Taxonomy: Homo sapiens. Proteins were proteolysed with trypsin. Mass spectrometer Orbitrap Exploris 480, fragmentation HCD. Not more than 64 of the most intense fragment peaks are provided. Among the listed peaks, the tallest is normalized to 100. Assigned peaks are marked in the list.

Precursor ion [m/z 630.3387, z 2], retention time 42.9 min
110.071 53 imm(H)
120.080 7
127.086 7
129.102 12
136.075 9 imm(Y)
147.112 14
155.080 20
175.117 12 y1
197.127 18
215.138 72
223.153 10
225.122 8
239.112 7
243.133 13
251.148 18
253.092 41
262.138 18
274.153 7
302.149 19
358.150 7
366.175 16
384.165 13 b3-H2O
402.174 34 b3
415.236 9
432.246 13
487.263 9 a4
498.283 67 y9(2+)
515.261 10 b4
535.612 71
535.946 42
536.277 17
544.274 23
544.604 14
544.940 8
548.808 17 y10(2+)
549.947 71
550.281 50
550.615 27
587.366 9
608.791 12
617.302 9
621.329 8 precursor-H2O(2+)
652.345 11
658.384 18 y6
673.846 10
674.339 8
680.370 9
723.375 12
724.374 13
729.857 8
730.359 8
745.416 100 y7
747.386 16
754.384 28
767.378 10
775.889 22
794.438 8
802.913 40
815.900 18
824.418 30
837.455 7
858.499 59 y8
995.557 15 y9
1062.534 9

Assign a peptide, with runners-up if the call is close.
YTHLSAGELLR
ID confidence: 99%
Could also be: none in contention

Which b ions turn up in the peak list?
b3 and b4.

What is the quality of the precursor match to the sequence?
The deviation from the calculated m/z of 630.3408 is -3.3 ppm.

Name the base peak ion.
Ion: y7. m/z: 745.416. Corresponds to the last 7 residues (SAGELLR), charge 1+.